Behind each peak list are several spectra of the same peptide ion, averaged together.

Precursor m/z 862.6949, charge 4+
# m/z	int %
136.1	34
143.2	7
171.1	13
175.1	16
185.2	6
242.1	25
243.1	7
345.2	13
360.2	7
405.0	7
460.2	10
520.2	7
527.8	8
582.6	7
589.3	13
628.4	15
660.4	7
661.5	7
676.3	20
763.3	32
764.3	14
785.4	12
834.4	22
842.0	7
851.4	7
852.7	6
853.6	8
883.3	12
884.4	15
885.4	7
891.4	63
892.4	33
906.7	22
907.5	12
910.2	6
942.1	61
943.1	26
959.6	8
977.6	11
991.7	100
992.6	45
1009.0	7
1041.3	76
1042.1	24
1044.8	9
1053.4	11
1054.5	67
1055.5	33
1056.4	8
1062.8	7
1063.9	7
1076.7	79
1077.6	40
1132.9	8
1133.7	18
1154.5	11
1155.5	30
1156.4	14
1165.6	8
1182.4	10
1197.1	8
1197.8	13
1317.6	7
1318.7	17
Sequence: ILGVHIM[+15.9949]APNAGEIIHEAVVALQ[+0.9840]YGASSEDVAR [90%]; ILGVHIM[+15.9949]APN[+0.9840]AGEIIHEAVVALQYGASSEDVAR [5%]
Modifications: oxidation on M7 and deamidation on Q23
Calculated mass: 3446.7504 Da
Bonds covered: 20 of 32
Order taken from the database: I1-H5, I6-A8, P9-A11, G12-E13, I15-H16, L22-Q23, V31-A32
Fragment annotation for the leading candidate:
| m/z | ion |
|---|---|
| 136.1 | immonium Y |
| 175.1 | y(1) |
| 345.2 | y(3) |
| 460.2 | y(4) |
| 520.2 | b(5) |
| 527.8 | y(10)²⁺ |
| 589.3 | y(5) |
| 628.4 | b(18)³⁺ |
| 660.4 | b(13)²⁺ |
| 676.3 | y(6) |
| 763.3 | y(7) |
| 764.3 | y(7) iso1 |
| 834.4 | y(8) |
| 842.0 | b(16)²⁺ |
| 851.4 | b(8) |
| 883.3 | y(17)²⁺ |
| 891.4 | y(9) |
| 892.4 | y(9) iso1 |
| 906.7 | b(17)²⁺ |
| 942.1 | b(18)²⁺ |
| 991.7 | b(19)²⁺ |
| 1009.0 | y(19)²⁺ |
| 1041.3 | b(20)²⁺ |
| 1054.5 | y(10) |
| 1055.5 | y(10) iso1 |
| 1076.7 | b(21)²⁺ |
| 1133.7 | b(11) |
| 1165.6 | y(11)-H2O |
| 1197.8 | b(23)²⁺ |

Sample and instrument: The sample analysed here came from Zea mays. Note that fragmentation was by HCD. Expect fragment mass errors of up to 0.5 m/z.